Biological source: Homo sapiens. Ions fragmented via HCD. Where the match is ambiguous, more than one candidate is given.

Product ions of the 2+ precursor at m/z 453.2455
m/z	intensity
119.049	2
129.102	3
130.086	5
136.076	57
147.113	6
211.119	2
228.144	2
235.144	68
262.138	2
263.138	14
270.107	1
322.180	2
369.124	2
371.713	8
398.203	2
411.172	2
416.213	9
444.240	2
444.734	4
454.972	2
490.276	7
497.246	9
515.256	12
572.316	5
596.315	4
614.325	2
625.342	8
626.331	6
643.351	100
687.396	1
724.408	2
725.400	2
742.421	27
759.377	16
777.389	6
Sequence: YVARPGDK (0.99)
Modified residues: none | Molecular formula: C40H64N12O12 | Matched intensity: 87% | Bonds covered: 6 of 7 | Organism: Homo sapiens | Residues the ladder does not order: P5-G6
Explained peaks: 147.11 [y1] | 262.14 [y2] | 416.21 [y4] | 572.32 [y5] | 643.35 [y6] | 322.18 [y6^2] | 742.42 [y7] | 371.71 [y7^2] | 263.14 [b2] | 490.28 [b4] | 759.38 [b7] | 129.10 [y1-H2O] | 130.09 [y1-NH3] | 398.20 [y4-H2O] | 625.34 [y6-H2O] | 724.41 [y7-H2O] | 235.14 [a2] | 444.24 [p-H2O^2] | 444.73 [p-NH3^2] | 228.14 [AR internal] | 270.11 [PGD internal] | 136.08 [Imm-Y]